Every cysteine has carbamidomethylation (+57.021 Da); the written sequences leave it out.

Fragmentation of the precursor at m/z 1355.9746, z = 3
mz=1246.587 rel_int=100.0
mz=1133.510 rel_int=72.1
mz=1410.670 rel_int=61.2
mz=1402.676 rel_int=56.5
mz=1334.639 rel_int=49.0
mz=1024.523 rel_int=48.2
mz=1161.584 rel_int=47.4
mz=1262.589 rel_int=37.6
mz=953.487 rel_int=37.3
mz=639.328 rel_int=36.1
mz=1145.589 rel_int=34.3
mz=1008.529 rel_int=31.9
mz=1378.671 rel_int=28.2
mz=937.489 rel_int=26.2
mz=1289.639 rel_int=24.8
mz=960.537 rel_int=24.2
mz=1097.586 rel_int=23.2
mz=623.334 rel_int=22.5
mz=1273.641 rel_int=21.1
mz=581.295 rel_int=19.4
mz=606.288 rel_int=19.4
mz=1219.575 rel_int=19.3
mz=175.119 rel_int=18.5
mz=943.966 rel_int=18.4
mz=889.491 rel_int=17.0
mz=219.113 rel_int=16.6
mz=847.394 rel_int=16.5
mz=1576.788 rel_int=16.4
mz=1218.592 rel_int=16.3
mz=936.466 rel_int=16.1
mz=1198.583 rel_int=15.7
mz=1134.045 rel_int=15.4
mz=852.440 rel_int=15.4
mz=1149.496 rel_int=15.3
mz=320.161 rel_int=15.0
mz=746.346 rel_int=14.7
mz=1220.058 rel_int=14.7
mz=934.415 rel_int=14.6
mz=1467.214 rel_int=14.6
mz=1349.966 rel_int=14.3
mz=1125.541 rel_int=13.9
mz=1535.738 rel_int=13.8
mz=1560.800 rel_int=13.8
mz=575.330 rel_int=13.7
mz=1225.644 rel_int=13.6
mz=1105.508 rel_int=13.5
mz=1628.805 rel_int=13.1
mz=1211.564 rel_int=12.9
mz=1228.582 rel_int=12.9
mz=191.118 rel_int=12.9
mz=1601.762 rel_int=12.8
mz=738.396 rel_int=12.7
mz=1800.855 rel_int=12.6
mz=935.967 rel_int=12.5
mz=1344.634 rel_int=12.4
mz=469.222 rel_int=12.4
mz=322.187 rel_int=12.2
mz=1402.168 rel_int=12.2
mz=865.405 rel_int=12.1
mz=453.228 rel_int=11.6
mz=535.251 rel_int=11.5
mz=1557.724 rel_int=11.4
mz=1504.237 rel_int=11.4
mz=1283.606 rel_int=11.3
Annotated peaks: {"175.119": "y(1)", "191.118": "a(2)", "219.113": "b(2)", "320.161": "b(3)", "322.187": "y(2)", "469.222": "y(3)", "535.251": "b(5)", "575.330": "y(5)-CH4SO", "581.295": "y(10)²⁺", "606.288": "b(6)", "639.328": "y(5)", "738.396": "y(6)", "746.346": "b(8)-H2O", "847.394": "b(9)-H2O", "852.440": "y(7)", "865.405": "b(9)", "889.491": "y(8)-CH4SO", "936.466": "y(8)-NH3", "943.966": "y(16)²⁺", "953.487": "y(8)", "1024.523": "y(9)", "1097.586": "y(10)-CH4SO", "1105.508": "a(11)", "1133.510": "b(11)", "1161.584": "y(10)", "1218.592": "a(12)", "1225.644": "y(11)-CH4SO", "1228.582": "b(12)-H2O", "1246.587": "b(12)", "1289.639": "y(11)", "1334.639": "prec-CH4SO³⁺", "1349.966": "prec-H2O³⁺", "1378.671": "y(25)-CH4SO²⁺", "1410.670": "y(25)²⁺", "1467.214": "y(26)²⁺", "1535.738": "y(27)²⁺", "1576.788": "y(14)", "1628.805": "b(16)", "1800.855": "b(18)"}
Suggested sequence: AFTSQASATMHLPATIGDYTDFYSSLQHATNVGIM[Oxidation]FR (confident, 99%)
Explained intensity: 66%
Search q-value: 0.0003
Source protein: Fumarylacetoacetase (Fah, P25093)
Location: 106-142
Precursor neutral mass: 4064.902 Da
Residues whose order the peaks leave open: A1-F2, S4-Q5, S7-T9, P13-I16, G17-D18, Y19-D21, F22-Y23, S24-L26, G33-I34

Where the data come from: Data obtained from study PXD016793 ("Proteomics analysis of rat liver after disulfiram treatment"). Organism: Rattus norvegicus. Sample details: strain: Sprague-Dawley; material: liver; treatment: none (standard diet alone); dose: 0 mg/kg body weight; medium: standard diet; time: 12 weeks. Cleavage enzyme: trypsin. Measured on Q Exactive (HCD).